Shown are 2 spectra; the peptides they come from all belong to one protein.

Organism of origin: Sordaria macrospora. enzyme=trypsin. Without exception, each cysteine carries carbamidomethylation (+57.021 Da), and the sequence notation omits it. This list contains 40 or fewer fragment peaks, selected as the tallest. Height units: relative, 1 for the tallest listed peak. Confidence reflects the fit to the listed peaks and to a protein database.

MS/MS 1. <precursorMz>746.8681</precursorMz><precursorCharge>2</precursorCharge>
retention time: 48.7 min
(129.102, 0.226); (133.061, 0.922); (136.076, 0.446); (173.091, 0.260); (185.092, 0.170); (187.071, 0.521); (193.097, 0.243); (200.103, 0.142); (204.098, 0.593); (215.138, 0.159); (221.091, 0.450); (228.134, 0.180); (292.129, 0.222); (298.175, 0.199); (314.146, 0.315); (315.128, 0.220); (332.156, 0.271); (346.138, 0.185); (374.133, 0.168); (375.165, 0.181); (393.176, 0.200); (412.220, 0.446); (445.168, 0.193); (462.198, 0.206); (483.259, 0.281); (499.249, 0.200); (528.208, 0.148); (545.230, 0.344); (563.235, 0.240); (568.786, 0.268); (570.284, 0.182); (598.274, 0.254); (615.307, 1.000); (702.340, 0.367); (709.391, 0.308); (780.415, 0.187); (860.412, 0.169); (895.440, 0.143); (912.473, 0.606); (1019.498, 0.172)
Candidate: GYATSTPLSPSVQAN
Probability: 99%
Peak identities: {"133.061": "y(1) +N", "204.098": "y(2) +A", "332.156": "y(3) +Q", "615.307": "y(6) +PSV", "702.340": "y(7) +S", "912.473": "y(9) +PL", "221.091": "b(2) +GY", "292.129": "b(3) +A", "393.176": "b(4) +T", "187.071": "y(2)-NH3", "314.146": "y(3)-H2O", "315.128": "y(3)-NH3", "375.165": "b(4)-H2O", "462.198": "b(5)-H2O", "860.412": "b(9)-H2O", "193.097": "a(2)", "173.091": "internal AT", "185.092": "internal SP", "200.103": "internal QA", "228.134": "internal VQ", "298.175": "internal PLS", "412.220": "internal PSVQ", "136.076": "immonium Y"}

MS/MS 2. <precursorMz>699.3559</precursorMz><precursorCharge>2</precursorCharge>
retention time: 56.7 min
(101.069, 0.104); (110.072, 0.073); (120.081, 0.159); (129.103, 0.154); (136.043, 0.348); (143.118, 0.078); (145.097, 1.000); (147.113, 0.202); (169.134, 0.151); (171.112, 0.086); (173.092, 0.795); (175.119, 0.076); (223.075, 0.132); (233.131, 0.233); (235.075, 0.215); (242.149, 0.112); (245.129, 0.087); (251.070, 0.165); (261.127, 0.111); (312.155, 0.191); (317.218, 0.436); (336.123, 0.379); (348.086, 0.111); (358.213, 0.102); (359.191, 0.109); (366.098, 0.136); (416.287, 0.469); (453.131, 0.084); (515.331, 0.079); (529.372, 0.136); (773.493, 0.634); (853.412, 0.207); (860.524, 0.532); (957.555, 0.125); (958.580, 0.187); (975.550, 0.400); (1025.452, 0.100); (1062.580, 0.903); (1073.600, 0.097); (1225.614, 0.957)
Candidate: TAM(diox)SDSPFIVGLK
Probability: 90%
Peak identities: {"147.113": "y(1) +K", "317.218": "y(3) +GL", "416.287": "y(4) +V", "529.372": "y(5) +I", "773.493": "y(7) +PF", "860.524": "y(8) +S", "975.550": "y(9) +D", "1062.580": "y(10) +S", "1225.614": "y(11) +M(diox)", "173.092": "b(2) +TA", "336.123": "b(3) +M(diox)", "129.103": "y(1)-H2O", "145.097": "a(2)", "143.118": "internal GL-CO", "171.112": "internal GL", "223.075": "internal M(diox)S-CO", "235.075": "internal AM(diox)", "245.129": "internal PF", "251.070": "internal M(diox)S", "348.086": "internal M(diox)SD-H2O", "358.213": "internal PFI", "366.098": "internal M(diox)SD", "453.131": "internal M(diox)SDS", "120.081": "immonium F"}

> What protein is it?
non-specific serine/threonine protein kinase (SMACR_02921, A0A8S8ZXD3).

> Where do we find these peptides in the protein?
TAMSDSPFIVGLK (354-366), GYATSTPLSPSVQAN (614-628).

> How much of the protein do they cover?
28 out of 704 residues (4%).